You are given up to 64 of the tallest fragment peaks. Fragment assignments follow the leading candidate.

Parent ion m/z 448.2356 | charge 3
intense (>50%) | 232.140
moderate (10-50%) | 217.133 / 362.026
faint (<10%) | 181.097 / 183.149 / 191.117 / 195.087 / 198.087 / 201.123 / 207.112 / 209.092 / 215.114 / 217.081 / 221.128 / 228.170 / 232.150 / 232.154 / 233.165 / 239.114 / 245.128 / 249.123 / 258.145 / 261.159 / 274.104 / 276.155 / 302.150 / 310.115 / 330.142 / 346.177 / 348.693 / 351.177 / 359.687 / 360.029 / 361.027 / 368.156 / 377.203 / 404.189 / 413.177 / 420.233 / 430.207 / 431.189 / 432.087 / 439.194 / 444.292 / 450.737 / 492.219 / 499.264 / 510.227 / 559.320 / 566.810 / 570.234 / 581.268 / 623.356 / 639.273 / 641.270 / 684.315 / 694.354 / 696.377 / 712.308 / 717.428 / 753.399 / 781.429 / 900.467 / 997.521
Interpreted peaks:
m/z 444.292: y4
m/z 559.320: y5 +D
m/z 696.377: y6 +H
m/z 348.693: y6++
m/z 753.399: y7 +G
m/z 377.203: y7++
m/z 900.467: y8 +F
m/z 450.737: y8++
m/z 997.521: y9 +P
m/z 499.264: y9++
m/z 245.128: b2 +PF
m/z 346.177: b3 +T
m/z 217.133: a2
m/z 302.150: internal PFG
m/z 310.115: internal GHD
First choice: PFTPFGHDGLVR
Probability: 0.99
Modifications: none; Theoretical neutral mass: 1341.6830 Da; Intensity explained: 24%; From protein: Delta-aminolevulinic acid dehydratase (hemB, Q8KCJ0); Protein's organism: Chlorobaculum tepidum; Neutral mass: 1341.685 Da; Cleavage: one end was not made by the enzyme; Order not shown by the fragments: P1-F2, G9-R12

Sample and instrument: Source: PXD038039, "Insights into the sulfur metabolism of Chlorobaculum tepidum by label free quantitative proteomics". Organism: Chlorobaculum tepidum TLS. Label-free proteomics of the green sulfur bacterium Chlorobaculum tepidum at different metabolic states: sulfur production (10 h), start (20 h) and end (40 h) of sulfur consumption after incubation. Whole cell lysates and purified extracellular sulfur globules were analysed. Sample conditions: material: whole cell lysate; time: 20 hours post incubation. The protease here was trypsin. Fragmentation mode: HCD.